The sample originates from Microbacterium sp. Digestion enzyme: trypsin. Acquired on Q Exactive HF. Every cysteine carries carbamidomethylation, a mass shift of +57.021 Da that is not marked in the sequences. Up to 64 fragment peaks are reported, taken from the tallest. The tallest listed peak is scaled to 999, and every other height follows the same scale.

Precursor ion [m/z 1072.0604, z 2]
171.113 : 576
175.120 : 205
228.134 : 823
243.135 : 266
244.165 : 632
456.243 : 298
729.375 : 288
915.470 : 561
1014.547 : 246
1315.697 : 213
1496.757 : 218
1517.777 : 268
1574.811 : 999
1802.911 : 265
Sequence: AVGIDLGTTN(+0.98)SVVSVLEGGEPK (prob. 0.90)
Modifications: deamidation on N10 | Bonds covered: 11 of 21 | Precursor neutral mass: 2142.106 Da | Residues the ladder does not order: A1-V2, T8-V12, L16-E20, P21-K22
Peak identities:
b2: 171.113
b3: 228.134
int. LE: 243.135
y2: 244.165
b5: 456.243
y7: 729.375
y9: 915.470
y10: 1014.547
b14: 1315.697
y15: 1517.777
y16: 1574.811
y18: 1802.911